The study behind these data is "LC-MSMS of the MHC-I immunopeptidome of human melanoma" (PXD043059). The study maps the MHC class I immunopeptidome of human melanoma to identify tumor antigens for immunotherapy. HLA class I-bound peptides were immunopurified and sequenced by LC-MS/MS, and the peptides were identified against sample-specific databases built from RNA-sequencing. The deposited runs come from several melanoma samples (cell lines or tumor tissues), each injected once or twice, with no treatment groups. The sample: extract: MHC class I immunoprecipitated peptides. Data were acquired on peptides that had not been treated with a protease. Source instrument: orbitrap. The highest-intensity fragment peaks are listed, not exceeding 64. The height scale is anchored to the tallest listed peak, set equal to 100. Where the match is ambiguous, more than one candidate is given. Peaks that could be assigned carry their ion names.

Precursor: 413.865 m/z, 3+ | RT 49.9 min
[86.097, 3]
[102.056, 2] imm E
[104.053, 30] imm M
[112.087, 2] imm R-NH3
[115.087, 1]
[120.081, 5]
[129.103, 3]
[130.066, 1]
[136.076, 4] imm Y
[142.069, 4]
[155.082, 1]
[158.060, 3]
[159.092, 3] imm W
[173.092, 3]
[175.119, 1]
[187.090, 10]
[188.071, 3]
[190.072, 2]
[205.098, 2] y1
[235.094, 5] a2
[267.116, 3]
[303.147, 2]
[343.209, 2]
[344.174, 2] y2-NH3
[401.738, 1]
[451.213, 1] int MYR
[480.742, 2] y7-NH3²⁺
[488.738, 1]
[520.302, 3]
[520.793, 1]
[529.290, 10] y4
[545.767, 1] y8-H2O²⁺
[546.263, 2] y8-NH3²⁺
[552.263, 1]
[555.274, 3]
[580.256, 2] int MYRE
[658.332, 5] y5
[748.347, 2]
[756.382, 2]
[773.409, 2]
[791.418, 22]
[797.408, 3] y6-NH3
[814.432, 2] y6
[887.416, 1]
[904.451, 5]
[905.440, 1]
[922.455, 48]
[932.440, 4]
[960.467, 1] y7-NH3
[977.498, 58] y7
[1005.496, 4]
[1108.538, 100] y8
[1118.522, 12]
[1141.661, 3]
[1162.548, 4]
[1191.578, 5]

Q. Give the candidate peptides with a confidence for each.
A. MMYREPARW, confident